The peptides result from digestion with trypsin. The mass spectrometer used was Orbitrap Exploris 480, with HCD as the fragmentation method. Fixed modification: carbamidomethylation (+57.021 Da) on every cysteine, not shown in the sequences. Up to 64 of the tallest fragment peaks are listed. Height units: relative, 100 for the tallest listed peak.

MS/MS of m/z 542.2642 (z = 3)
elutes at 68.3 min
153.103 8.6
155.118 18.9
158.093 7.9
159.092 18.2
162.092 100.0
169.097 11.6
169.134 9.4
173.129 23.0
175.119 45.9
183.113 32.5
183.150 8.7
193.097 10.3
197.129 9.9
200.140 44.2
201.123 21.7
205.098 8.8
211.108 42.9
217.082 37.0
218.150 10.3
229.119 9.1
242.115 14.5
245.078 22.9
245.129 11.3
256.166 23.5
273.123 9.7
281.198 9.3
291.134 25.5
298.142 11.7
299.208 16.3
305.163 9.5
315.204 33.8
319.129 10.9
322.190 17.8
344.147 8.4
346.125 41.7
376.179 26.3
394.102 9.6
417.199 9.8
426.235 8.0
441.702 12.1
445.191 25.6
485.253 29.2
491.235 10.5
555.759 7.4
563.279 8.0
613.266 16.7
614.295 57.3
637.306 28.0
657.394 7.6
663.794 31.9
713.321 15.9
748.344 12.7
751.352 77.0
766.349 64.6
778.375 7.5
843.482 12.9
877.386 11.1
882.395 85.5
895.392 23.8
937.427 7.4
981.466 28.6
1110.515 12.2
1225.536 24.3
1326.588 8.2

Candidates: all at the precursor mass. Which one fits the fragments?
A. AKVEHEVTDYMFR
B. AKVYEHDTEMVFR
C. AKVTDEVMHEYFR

Answer: C

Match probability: 0.99
Interpreted peaks: 158.093 -> y1-NH3+, 173.129 -> VT-CO internal, 175.119 -> y1+, 183.113 -> b2-NH3+, 200.140 -> b2+, 201.123 -> VT internal, 211.108 -> EV-H2O internal, 217.082 -> TD internal, 229.119 -> EV internal, 245.078 -> DE internal, 281.198 -> b3-H2O+, 299.208 -> b3+, 305.163 -> y2-NH3+, 322.190 -> y2+, 344.147 -> DEV internal, 346.125 -> TDE internal, 376.179 -> y5++, 441.702 -> y6++, 445.191 -> VTDE internal, 485.253 -> y3+, 491.235 -> y7++, 555.759 -> y8++, 613.266 -> y9++, 614.295 -> y4+, 663.794 -> y10++, 713.321 -> y11++, 751.352 -> y5+, 882.395 -> y6+, 981.466 -> y7+, 1110.515 -> y8+, 1225.536 -> y9+, 1326.588 -> y10+